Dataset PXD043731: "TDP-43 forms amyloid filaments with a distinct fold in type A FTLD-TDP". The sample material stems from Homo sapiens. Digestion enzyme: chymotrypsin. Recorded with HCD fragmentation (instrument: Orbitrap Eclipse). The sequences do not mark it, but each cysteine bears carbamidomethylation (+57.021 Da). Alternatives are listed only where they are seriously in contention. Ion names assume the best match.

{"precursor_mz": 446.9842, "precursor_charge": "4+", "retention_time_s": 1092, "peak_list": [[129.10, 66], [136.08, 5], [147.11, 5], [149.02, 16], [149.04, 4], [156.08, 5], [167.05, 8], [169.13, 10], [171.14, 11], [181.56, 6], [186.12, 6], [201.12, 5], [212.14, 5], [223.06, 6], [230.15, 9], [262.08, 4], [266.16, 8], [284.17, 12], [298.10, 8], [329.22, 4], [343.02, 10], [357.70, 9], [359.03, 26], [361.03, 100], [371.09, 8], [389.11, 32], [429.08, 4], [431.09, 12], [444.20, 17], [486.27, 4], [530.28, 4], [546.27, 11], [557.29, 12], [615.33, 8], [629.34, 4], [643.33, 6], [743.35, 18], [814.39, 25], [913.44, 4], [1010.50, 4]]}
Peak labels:
147.11  y1
284.17  y2
444.20  y3
557.29  y4
743.35  y6
814.39  y7
913.44  y8
1010.50  y9
230.15  b2
329.22  b3
486.27  b9(2+)
129.10  y1-H2O
266.16  y2-H2O
212.14  b2-H2O
Top candidate: TKVGKTCPVAGEICHK (confidence 0.99)
PTMs: only the fixed ones
Formula: C75H129N23O23S2
Precursor mass error: +0.2 ppm
Matched intensity: 37%
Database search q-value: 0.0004
Observed mass: 1783.908 Da
Order not fixed by the main ion series: T1-K2, G4-C7, G11-E12